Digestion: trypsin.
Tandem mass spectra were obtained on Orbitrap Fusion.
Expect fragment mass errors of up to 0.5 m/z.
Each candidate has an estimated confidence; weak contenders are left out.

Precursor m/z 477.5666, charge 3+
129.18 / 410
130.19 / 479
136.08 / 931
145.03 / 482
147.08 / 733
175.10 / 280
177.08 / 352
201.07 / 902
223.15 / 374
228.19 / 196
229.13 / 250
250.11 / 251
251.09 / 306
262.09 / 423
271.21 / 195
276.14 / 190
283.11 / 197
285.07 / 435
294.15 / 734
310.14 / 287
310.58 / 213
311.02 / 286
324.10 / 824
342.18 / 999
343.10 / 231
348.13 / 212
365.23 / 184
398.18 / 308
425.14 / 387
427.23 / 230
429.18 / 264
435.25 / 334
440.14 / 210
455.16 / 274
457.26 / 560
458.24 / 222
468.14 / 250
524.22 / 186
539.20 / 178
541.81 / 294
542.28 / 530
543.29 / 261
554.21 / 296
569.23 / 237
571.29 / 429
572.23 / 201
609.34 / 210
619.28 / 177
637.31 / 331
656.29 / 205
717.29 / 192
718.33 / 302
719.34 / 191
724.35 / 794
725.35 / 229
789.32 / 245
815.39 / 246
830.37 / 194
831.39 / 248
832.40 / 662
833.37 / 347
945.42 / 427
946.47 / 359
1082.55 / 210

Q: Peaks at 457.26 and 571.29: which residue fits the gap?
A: Delta = 114.03; match: asparagine (N) (residue mass 114.04).

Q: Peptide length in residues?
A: The peptide has 12 residues.

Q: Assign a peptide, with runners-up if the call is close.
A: GSGFHLNFNYFK, probability 0.99

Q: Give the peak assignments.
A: {"136.08": "imm. Y", "145.03": "b2", "147.08": "y1", "175.10": "b4++", "229.13": "y3++", "276.14": "y2-H2O", "294.15": "y2", "348.13": "b7-H2O++", "440.14": "y3-NH3", "457.26": "y3", "458.24": "y3 iso1", "468.14": "b5-H2O", "541.81": "y8++", "554.21": "y4-NH3", "569.23": "b10++", "571.29": "y4", "572.23": "y4 iso1", "718.33": "y5", "815.39": "y6-NH3", "832.40": "y6", "833.37": "y6 iso1", "945.42": "y7", "1082.55": "y8"}

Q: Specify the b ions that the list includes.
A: b2, b4 and b10.